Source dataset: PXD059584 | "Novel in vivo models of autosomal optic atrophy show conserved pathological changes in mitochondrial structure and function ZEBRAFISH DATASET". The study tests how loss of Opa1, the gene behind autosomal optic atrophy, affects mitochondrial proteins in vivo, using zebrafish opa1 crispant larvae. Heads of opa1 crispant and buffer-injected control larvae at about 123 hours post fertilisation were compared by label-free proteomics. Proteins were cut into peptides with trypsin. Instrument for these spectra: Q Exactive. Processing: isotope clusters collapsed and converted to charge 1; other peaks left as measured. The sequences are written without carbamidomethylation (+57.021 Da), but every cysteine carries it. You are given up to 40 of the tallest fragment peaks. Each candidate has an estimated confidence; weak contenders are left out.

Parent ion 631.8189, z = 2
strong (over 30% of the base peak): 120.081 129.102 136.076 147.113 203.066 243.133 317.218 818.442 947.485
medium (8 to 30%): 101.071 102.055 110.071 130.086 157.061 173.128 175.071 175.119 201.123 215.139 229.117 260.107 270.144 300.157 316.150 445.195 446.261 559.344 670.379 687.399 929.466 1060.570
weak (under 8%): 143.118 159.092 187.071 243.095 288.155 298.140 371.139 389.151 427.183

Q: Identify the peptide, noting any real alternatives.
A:
1. SDLEMQIEGLK - confident, 99%

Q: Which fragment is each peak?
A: 818.442 (y7); 947.485 (y8); 203.066 (b2); 129.102 (y1-H2O); 317.218 (y3); 243.133 (internal LE); 147.113 (y1); 316.150 (b3); 201.123 (internal DL-CO); 446.261 (y4); 687.399 (y6); 559.344 (y5); 215.139 (internal LE-CO); 102.055 (Imm-E); 175.071 (a2); 1060.570 (y9); 130.086 (y1-NH3); 670.379 (y6-NH3); 260.107 (internal MQ); 445.195 (b4); 101.071 (Imm-Q); 300.157 (internal IEG); 229.117 (internal DL); 298.140 (b3-H2O); 389.151 (internal EMQ); 427.183 (b4-H2O); 288.155 (a3); 371.139 (internal EMQ-H2O); 187.071 (internal EG)

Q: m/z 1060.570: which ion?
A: The peak at m/z 1060.570 comes from y9, that is, the last 9 residues (LEMQIEGLK), charge 1+.

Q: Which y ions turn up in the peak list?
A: y1, y3, y4, y5, y6, y7, y8 and y9.